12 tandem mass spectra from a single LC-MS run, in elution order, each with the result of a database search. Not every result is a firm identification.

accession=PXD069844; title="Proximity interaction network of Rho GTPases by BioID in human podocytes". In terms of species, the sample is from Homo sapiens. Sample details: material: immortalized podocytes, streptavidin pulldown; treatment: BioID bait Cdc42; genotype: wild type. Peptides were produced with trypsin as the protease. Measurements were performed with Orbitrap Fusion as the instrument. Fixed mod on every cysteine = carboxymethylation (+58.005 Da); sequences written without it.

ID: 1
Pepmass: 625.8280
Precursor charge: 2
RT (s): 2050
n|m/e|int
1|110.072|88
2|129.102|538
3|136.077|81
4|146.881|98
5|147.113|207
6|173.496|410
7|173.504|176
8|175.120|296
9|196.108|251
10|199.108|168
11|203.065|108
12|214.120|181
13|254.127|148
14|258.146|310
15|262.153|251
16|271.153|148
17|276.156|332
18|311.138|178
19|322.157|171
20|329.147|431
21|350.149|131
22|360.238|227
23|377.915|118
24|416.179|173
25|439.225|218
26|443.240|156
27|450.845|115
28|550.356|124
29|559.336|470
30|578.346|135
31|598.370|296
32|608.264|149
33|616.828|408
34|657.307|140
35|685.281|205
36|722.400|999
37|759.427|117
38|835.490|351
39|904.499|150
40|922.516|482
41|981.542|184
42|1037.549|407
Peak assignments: 175.120 y1, 360.238 y3, 559.336 y5, 722.400 y6, 835.490 y7, 922.516 y8, 1037.549 y9, 214.120 b2, 329.147 b3, 416.179 b4, 904.499 y8-H2O, 196.108 b2-H2O, 311.138 b3-H2O, 616.828 precursor-H2O 2+, 203.065 internal DS, 136.077 Imm-Y
Best hit: (fo)-GKDSLYAQGKR
Assignment confidence: 80%

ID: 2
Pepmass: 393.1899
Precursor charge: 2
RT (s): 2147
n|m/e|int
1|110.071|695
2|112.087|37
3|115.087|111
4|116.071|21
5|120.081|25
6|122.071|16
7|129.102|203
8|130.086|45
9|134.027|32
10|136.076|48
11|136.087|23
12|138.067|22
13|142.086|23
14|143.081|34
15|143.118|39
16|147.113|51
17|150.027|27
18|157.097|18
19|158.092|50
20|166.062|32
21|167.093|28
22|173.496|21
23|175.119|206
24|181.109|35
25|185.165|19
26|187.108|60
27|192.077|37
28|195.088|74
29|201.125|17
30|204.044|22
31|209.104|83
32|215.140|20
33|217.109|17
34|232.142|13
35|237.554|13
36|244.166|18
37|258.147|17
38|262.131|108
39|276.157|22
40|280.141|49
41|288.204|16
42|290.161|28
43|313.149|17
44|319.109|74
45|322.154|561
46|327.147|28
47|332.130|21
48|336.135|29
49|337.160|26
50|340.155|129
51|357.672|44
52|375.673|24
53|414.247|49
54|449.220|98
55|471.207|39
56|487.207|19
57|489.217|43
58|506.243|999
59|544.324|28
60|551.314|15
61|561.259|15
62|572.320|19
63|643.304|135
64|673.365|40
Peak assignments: 175.119 y1, 336.135 y2, 449.220 y3, 506.243 y4, 643.304 y5, 322.154 y5 2+, 357.672 y6 2+, 143.081 b2, 280.141 b3, 337.160 b4, 158.092 y1-NH3, 319.109 y2-NH3, 489.217 y4-NH3, 262.131 b3-H2O, 115.087 a2, 167.093 internal HG-CO, 181.109 internal AH-CO, 195.088 internal HG, 209.104 internal AH, 332.130 internal GLC, 110.071 Imm-H, 112.087 Imm-R-NH3
Best hit: AAHGLCR
Assignment confidence: 99%
Calculated mass: 784.3650 Da
Precursor mass error: +0.3 ppm
Share of listed intensity explained: 72%
Protein match: Protein FAM91A1 (FAM91A1, Q658Y4)

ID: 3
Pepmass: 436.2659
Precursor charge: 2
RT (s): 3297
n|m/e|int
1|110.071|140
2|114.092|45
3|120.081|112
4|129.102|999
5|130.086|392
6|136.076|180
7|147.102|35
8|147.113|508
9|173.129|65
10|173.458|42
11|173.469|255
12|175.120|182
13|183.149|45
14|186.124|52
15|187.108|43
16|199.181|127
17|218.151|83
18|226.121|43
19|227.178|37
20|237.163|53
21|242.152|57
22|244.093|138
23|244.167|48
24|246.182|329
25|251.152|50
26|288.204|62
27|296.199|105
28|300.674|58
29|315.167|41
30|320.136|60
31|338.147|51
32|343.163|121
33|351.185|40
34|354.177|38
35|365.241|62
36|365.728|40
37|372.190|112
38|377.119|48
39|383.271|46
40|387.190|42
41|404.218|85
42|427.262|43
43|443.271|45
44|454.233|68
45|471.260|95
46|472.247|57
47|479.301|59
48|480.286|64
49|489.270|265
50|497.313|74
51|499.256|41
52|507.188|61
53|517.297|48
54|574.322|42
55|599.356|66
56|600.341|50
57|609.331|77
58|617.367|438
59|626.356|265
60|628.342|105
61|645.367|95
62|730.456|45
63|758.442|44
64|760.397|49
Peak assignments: 147.113 y1, 246.182 y2, 489.270 y4, 617.367 y5, 730.456 y6, 365.728 y6 2+, 383.271 b3, 497.313 b4, 626.356 b5, 129.102 y1-H2O, 130.086 y1-NH3, 471.260 y4-H2O, 472.247 y4-NH3, 599.356 y5-H2O, 600.341 y5-NH3, 300.674 y5-NH3 2+, 237.163 b2-H2O, 479.301 b4-H2O, 480.286 b4-NH3, 609.331 b5-NH3, 114.092 a1, 227.178 a2, 427.262 precursor-H2O 2+, 244.093 internal NE, 343.163 internal NEV, 372.190 internal KNE
Best hit: (fo)-IIKNEVK
Assignment confidence: 90%
Calculated mass: 870.5175 Da
Precursor mass error: -0.3 ppm
Share of listed intensity explained: 62%
Protein match: Large ribosomal subunit protein eL14 (RPL14, P50914)

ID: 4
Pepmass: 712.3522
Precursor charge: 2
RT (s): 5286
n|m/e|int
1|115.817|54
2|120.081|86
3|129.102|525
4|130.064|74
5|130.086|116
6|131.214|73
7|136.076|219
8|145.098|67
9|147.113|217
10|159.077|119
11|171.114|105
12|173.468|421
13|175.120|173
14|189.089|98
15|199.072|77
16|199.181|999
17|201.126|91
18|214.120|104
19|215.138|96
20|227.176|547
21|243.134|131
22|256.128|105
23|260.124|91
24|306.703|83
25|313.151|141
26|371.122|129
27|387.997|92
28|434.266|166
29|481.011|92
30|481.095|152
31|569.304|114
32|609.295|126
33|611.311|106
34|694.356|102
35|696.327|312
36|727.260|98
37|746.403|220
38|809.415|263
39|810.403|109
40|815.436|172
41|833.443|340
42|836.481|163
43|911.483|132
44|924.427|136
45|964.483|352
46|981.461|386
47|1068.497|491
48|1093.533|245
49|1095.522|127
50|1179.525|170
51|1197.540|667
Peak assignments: 147.113 y1, 609.295 y5, 696.327 y6, 809.415 y7, 924.427 y8, 981.461 y9, 1068.497 y10, 1197.540 y11, 227.176 b2, 129.102 y1-H2O, 130.086 y1-NH3, 1179.525 y11-H2O, 199.181 a2, 201.126 internal LS, 215.138 internal LE-CO, 243.134 internal LE
Best hit: LLESGDLSM(ox)SS(fo)IK
Assignment confidence: 30%
Alternatives: LLESGDLSM(ox)S(fo)SIK (30%); LLESGDLS(fo)M(ox)SSIK (30%)
Localization is not certain.
Protein match: AP-3 complex subunit delta-1 (AP3D1, O14617)

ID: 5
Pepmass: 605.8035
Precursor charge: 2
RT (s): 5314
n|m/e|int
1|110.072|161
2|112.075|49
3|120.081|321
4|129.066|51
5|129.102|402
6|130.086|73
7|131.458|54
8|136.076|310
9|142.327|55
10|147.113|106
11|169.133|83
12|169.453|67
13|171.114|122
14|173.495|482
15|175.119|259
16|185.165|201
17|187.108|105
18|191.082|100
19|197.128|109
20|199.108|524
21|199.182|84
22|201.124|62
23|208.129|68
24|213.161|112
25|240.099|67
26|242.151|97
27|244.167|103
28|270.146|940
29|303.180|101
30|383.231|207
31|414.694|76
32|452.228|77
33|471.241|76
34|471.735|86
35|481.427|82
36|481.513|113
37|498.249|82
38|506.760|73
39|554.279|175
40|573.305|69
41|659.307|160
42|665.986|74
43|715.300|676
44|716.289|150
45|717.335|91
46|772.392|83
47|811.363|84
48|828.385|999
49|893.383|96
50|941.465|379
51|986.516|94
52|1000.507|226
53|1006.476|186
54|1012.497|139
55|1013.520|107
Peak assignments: 175.119 y1, 303.180 y2, 554.279 y4, 715.300 y5, 828.385 y6, 414.694 y6 2+, 941.465 y7, 471.241 y7 2+, 1012.497 y8, 506.760 y8 2+, 199.108 b2, 270.146 b3, 383.231 b4, 811.363 y6-NH3, 498.249 y8-NH3 2+, 171.114 a2, 242.151 a3, 110.072 Imm-H
Best hit: (fo)-AVAILCNHQR
Assignment confidence: 85%
Calculated mass: 1209.5924 Da
Precursor mass error: +0.0 ppm
Share of listed intensity explained: 52%
Protein match: DNA topoisomerase 1 (TOP1, P11387)

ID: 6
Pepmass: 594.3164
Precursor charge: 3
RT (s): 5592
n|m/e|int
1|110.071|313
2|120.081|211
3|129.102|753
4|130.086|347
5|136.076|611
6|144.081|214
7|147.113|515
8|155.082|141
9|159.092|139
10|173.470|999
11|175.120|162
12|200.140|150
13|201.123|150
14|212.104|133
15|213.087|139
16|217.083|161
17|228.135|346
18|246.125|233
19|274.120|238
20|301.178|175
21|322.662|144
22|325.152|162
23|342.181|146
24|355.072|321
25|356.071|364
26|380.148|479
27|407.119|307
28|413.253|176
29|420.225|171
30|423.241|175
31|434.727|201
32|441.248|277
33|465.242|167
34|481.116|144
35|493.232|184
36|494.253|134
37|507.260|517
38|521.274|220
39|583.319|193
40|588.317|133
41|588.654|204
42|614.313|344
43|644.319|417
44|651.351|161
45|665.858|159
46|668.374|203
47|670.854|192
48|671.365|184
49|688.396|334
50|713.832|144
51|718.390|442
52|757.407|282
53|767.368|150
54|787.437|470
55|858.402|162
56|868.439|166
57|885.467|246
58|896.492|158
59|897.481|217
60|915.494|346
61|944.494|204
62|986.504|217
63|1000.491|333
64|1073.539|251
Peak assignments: 147.113 y1, 420.225 y3, 507.260 y4, 644.319 y5, 322.662 y5 2+, 757.407 y6, 885.467 y7, 1000.491 y8, 614.313 y10 2+, 670.854 y11 2+, 342.181 b3, 441.248 b4, 668.374 b6, 896.492 b8, 130.086 y1-NH3, 868.439 y7-NH3, 434.727 y7-NH3 2+, 325.152 b3-NH3, 423.241 b4-H2O, 651.351 b6-NH3, 129.102 a1, 413.253 a4, 588.317 precursor-H2O 3+, 588.654 precursor-NH3 3+, 110.071 Imm-H, 159.092 Imm-W
Best hit: (fo)-KGQVINLDQLHSSWK
Assignment confidence: 75%

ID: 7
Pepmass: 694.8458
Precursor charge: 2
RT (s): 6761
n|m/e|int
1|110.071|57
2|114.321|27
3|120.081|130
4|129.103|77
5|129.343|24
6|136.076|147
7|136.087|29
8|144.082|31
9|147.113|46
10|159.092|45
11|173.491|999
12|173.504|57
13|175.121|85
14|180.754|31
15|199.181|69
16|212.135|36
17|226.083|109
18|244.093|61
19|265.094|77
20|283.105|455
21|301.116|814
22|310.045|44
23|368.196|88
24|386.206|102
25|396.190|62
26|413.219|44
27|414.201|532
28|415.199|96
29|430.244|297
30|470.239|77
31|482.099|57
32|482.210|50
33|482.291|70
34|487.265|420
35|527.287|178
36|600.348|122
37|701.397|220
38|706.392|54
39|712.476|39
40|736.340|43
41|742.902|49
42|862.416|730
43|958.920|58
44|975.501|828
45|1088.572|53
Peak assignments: 175.121 y1, 430.244 y4, 487.265 y5, 600.348 y6, 701.397 y7, 862.416 y8, 975.501 y9, 1088.572 y10, 244.093 b2, 301.116 b3, 414.201 b4, 527.287 b5, 413.219 y4-NH3, 470.239 y5-NH3, 226.083 b2-H2O, 283.105 b3-H2O, 396.190 b4-H2O, 386.206 a4
Best hit: (fo)-NTGIICTIGPASR
Assignment confidence: 90%
Calculated mass: 1387.6766 Da
Precursor mass error: +0.3 ppm
Share of listed intensity explained: 67%
Protein match: Pyruvate kinase PKM (PKM, P14618)

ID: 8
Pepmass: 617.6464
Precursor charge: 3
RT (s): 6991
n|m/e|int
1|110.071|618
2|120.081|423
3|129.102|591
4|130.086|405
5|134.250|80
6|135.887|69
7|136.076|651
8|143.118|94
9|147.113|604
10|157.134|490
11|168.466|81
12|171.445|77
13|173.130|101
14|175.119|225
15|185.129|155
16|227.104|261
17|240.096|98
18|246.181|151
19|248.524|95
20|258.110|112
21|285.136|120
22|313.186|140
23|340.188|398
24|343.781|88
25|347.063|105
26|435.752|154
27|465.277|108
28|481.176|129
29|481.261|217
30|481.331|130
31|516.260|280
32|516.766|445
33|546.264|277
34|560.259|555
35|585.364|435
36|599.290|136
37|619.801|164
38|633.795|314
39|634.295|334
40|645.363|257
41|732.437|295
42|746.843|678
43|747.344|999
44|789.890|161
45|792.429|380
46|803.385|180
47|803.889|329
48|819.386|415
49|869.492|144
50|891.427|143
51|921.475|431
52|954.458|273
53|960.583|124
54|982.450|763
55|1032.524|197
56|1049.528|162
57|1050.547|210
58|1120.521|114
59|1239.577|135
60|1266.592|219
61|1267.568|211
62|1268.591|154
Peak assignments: 147.113 y1, 246.181 y2, 585.364 y5, 732.437 y6, 869.492 y7, 599.290 b4, 819.386 b6, 982.450 b7, 560.259 b8 2+, 1266.592 b9, 633.795 b9 2+, 746.843 b11 2+, 803.385 b12 2+, 129.102 y1-H2O, 130.086 y1-NH3, 954.458 a7, 227.104 internal PE, 285.136 internal HF, 340.188 internal PEL, 110.071 Imm-H, 120.081 Imm-F, 136.076 Imm-Y, 634.295 b9 2+ iso1, 747.344 b11 2+ iso1, 803.889 b12 2+ iso1
Best hit: (fo)-VREWYGYHFPELVK
Assignment confidence: 65%

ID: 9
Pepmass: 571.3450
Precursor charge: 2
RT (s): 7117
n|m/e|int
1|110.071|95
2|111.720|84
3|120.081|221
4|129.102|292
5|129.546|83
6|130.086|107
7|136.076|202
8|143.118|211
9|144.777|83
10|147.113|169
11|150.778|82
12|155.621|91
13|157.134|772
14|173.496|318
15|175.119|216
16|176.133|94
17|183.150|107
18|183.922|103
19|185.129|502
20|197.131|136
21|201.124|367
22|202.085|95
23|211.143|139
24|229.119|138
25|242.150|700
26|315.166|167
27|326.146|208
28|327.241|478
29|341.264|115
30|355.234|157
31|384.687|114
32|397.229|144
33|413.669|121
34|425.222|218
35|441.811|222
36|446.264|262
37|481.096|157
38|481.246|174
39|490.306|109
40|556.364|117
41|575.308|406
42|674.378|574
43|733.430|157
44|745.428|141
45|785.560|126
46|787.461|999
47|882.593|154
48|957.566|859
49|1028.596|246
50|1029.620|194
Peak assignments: 147.113 y1, 446.264 y4, 575.308 y5, 674.378 y6, 787.461 y7, 957.566 y9, 1028.596 y10, 185.129 b2, 242.150 b3, 355.234 b4, 129.102 y1-H2O, 130.086 y1-NH3, 315.166 y3-H2O, 157.134 a2, 327.241 a4, 201.124 internal VE-CO, 229.119 internal VE
Best hit: LAGILVELT(fo)GK
Assignment confidence: 85%
Calculated mass: 1140.6754 Da
Precursor mass error: +0.0 ppm
Share of listed intensity explained: 60%
Protein match: Bifunctional ligase/repressor BirA (birA, P06709)

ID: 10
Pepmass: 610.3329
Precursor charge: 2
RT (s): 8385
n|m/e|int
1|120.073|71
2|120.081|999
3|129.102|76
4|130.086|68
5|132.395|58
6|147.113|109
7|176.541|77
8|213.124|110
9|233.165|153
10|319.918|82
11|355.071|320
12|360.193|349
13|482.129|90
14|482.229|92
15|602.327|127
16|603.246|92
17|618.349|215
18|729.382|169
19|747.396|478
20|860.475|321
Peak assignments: 147.113 y1, 618.349 y5, 747.396 y6, 860.475 y7, 213.124 b2, 360.193 b3, 129.102 y1-H2O, 130.086 y1-NH3, 729.382 y6-H2O, 120.081 Imm-F
Best hit: (fo)-ALFLETEQLK
Assignment confidence: 90%
Calculated mass: 1218.6496 Da
Precursor mass error: +1.3 ppm
Share of listed intensity explained: 71%
Protein match: CD166 antigen (ALCAM, Q13740)

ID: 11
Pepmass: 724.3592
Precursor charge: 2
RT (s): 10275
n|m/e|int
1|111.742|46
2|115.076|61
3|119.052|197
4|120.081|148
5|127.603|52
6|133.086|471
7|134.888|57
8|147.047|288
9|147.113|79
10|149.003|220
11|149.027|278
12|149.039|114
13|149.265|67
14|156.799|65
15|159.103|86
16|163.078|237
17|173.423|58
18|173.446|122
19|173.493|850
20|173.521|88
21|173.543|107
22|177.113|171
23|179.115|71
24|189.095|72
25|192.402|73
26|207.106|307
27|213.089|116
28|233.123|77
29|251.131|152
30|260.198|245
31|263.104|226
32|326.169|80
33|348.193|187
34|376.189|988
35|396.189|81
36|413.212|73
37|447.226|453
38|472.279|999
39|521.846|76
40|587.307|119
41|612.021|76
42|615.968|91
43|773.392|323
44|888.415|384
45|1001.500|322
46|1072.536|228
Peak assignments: 147.113 y1, 260.198 y2, 472.279 y4, 587.307 y5, 773.392 y6, 888.415 y7, 1001.500 y8, 1072.536 y9, 263.104 b2, 376.189 b3, 447.226 b4, 348.193 a3, 213.089 internal DP, 120.081 Imm-F
Best hit: (fo)-SFLALDWDPDLK
Assignment confidence: 85%
Alternatives: S(fo)FLALDWDPDLK (5%)
Localization is not certain.
Calculated mass: 1446.7031 Da
Precursor mass error: +0.5 ppm
Share of listed intensity explained: 50%
Protein match: Ubiquitin carboxyl-terminal hydrolase 15 (USP15, Q9Y4E8)

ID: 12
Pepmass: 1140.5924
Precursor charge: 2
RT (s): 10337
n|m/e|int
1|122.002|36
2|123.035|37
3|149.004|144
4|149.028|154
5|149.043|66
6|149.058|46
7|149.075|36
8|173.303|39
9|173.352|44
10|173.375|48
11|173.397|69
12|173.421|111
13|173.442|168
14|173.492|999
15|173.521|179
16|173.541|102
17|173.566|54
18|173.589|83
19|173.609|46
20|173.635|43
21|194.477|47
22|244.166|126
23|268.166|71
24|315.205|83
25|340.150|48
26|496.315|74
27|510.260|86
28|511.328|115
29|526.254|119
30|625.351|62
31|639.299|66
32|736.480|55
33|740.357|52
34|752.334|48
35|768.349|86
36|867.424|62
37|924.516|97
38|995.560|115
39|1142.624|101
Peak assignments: 244.166 y2, 315.205 y3, 511.328 y5, 924.516 y9, 995.560 y10, 1142.624 y11, 340.150 b3, 510.260 b5, 639.299 b6, 768.349 b7, 867.424 b8, 268.166 internal PVA, 526.254 internal PVAEE
Best hit: (fo)-DVPVAEEVSALFAGELNPVAPK
Assignment confidence: 85%
Calculated mass: 2279.1685 Da
Precursor mass error: +0.8 ppm
Share of listed intensity explained: 29%
Protein match: AP-3 complex subunit delta-1 (AP3D1, O14617)